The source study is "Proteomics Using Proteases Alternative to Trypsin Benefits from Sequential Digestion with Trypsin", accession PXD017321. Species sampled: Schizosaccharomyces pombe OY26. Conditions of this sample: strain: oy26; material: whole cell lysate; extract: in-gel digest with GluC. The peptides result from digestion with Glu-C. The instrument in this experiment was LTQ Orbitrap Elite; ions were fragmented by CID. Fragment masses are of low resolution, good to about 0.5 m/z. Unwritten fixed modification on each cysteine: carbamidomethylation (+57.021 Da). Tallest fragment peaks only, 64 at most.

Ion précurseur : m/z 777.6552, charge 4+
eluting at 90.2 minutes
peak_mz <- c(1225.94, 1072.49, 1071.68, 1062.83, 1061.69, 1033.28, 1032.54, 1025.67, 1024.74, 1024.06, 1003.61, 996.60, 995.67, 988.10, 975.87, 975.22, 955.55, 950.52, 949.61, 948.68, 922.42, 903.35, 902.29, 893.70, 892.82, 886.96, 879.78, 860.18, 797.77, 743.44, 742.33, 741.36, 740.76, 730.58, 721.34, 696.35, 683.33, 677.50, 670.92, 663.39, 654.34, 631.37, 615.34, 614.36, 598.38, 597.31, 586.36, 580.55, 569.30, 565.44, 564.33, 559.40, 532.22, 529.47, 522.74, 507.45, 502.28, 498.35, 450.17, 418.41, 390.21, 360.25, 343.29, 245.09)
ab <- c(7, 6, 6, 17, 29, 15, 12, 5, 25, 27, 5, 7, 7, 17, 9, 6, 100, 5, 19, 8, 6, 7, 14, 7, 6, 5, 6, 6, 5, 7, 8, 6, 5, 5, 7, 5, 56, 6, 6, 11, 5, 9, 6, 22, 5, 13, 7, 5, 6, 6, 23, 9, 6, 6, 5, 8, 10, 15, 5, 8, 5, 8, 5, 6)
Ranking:
* TAAAAAPAATPAPAPAQTSAPAAALPDEPPKALE with an M+1 precursor [weak]
* TAAAAAPAATPAPAPAQ[+0.9840]TSAPAAALPDEPPKALE [very weak]
A deamidated peptide is hard to tell from a heavier isotope of the unmodified one.
Precursor neutral mass: 3106.592 Da (M+1 peak)
Fragment annotation for the leading candidate: y9 2+ = 498.35, a8 = 597.31, y6 = 654.34, b9 = 696.35, b21 2+ = 893.70, b23-H2O 2+ = 955.55, y9 = 995.67, y22 2+ = 1071.68